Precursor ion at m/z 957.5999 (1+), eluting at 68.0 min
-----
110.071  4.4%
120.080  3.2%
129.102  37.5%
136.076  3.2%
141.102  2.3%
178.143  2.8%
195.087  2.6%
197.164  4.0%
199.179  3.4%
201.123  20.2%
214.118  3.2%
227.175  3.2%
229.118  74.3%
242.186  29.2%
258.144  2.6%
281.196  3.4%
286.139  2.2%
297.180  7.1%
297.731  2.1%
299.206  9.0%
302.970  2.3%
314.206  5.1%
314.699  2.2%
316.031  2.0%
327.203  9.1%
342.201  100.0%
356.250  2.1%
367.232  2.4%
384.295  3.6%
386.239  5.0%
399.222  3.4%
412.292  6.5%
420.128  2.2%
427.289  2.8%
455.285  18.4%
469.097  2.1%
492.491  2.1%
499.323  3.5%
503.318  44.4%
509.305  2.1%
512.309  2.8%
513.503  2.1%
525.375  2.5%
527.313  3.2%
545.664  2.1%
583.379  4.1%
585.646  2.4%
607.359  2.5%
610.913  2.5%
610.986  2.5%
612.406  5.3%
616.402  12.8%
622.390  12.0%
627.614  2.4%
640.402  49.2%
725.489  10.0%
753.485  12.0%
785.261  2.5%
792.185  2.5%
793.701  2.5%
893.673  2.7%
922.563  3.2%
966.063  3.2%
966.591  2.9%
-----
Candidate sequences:
* DLIIKGISV | confident, 99%
Modified residues: none
Molecular formula: C44H80N10O13
Calculated mass: 956.5906 Da
Share of listed intensity explained: 73%
Bonds covered: 6 of 8
Protein: TAR DNA-binding protein 43 (TARDBP, Q13148)
Labelled peaks: 503.318 [y5]; 616.402 [y6 +I]; 229.118 [b2 +DL]; 342.201 [b3 +I]; 455.285 [b4 +I]; 583.379 [b5 +K]; 640.402 [b6 +G]; 753.485 [b7 +I]; 622.390 [b6-H2O]; 201.123 [a2]; 314.206 [a3]; 427.289 [a4]; 612.406 [a6]; 725.489 [a7]; 199.179 [internal-LI-CO]; 227.175 [internal-LI]; 242.186 [internal-IK]; 258.144 [internal-GIS]; 299.206 [internal-IKG]; 386.239 [internal-KGIS]; 412.292 [internal-IIKG]

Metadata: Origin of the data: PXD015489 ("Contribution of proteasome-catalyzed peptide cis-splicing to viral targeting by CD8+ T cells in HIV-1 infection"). Origin (species): Homo sapiens. Digestion: none; peptides measured without protease treatment. Measurements were performed with Orbitrap Fusion Lumos as the instrument.